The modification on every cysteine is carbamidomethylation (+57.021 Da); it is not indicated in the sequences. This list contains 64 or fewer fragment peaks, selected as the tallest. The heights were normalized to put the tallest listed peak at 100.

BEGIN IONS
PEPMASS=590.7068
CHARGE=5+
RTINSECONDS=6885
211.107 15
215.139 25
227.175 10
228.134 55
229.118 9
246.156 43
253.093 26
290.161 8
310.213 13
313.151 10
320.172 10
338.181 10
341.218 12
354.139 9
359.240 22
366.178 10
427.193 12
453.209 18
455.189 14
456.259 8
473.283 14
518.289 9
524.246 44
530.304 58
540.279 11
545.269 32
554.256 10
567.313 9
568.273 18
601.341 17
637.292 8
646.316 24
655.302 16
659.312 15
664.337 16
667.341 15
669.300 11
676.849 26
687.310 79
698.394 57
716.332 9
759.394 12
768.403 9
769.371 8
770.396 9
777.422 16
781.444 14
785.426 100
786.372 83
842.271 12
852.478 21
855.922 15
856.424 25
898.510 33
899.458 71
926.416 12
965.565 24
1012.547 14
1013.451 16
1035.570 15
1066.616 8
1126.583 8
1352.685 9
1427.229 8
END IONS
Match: SIHDAYVLLNLGDSVTTDHISPAGNIAR
Confidence in the match: 99%
Alternative assignments: none found
Modifications: none; Chemical formula: C128H205N37O43; Theoretical neutral mass: 2948.4992 Da; Precursor mass error: -0.5 ppm; Share of listed intensity explained: 70%; Cleavages seen: 19 of 27; Precursor neutral mass: 2948.498 Da
Marked peaks:
227.175 → int(LL)
228.134 → int(LN)
246.156 → y2
253.093 → int(HD)
313.151 → int(SPAG)
320.172 → b3-H2O
338.181 → b3
341.218 → int(LLN)
354.139 → int(TDH)
359.240 → y3
366.178 → int(IHD)
453.209 → b4
455.189 → int(TTDH)
456.259 → y4-NH3
473.283 → y4
518.289 → y10²⁺
524.246 → b5
530.304 → y5
601.341 → y6
659.312 → a6
669.300 → b6-H2O
676.849 → y13²⁺
687.310 → b6
698.394 → y7
768.403 → y8-NH3
785.426 → y8
786.372 → b7
855.922 → y17²⁺
856.424 → y17²⁺ M+1
898.510 → y9
899.458 → b8
1012.547 → b9
1035.570 → y10
1126.583 → b10
1352.685 → y13

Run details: Sample from Dicentrarchus labrax. Sample conditions: material: liver; time: 85 days of feeding. Cleaved with trypsin. The experiment used Q Exactive as its mass spectrometer.